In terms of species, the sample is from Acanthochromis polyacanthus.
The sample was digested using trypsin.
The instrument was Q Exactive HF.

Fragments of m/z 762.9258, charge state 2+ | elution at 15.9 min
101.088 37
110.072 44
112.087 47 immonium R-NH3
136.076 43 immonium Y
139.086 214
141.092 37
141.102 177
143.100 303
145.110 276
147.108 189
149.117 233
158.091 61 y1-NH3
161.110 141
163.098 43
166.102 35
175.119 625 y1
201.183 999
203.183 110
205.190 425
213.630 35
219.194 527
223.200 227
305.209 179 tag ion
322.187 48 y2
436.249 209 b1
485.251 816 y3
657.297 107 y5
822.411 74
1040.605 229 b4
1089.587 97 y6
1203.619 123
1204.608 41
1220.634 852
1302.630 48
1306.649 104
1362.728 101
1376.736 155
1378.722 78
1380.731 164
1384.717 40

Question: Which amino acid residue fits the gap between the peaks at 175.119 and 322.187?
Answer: The distance between the peaks is 147.068, which fits the residue mass of phenylalanine (F), 147.068.

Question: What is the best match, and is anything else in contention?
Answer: (itraq8)-MK(itraq8)GDYFR [secure, 99%]

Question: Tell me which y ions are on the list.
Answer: y1, y2, y3, y5 and y6.

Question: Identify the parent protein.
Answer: Tyrosine 3-monooxygenase/tryptophan 5-monooxygenase activation protein beta (A0A3Q1EXP1), residues 121 to 127; the same sequence is also encoded elsewhere (other genes: 1).

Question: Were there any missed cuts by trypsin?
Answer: Missed after K2; count 1.

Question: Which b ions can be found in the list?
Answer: b1 and b4.